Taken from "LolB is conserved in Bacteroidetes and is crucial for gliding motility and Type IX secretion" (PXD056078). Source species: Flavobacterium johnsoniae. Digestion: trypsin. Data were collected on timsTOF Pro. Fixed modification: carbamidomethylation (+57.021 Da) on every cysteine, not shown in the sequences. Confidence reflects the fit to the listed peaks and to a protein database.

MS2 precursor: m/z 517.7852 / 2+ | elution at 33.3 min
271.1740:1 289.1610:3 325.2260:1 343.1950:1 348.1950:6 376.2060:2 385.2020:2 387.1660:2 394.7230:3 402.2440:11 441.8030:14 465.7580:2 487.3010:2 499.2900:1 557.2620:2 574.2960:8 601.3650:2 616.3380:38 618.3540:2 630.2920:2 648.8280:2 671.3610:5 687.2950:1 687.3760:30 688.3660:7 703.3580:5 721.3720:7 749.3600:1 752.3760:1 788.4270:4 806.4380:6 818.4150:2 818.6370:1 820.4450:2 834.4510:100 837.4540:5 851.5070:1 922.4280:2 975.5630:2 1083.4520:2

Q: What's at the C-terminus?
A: Leucine or isoleucine, written L/I.

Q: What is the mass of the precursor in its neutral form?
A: 1033.556 Da, where the mass equals 2 times (m/z − 1.00728).

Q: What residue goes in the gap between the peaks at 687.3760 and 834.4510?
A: The peaks are 147.0750 apart, matching phenylalanine (F) with residue mass 147.0684.

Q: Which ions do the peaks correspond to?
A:
- 402.2440: y3
- 616.3380: y5
- 687.3760: y6
- 834.4510: y7
- 348.1950: b3
- 271.1740: y2-NH3

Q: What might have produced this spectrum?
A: TVFAVDNRI - 0.98

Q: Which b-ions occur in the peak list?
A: b3.

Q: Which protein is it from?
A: DoxX protein (SAMN05444388_104274, A0A1M5MSD9), residues 136 to 144.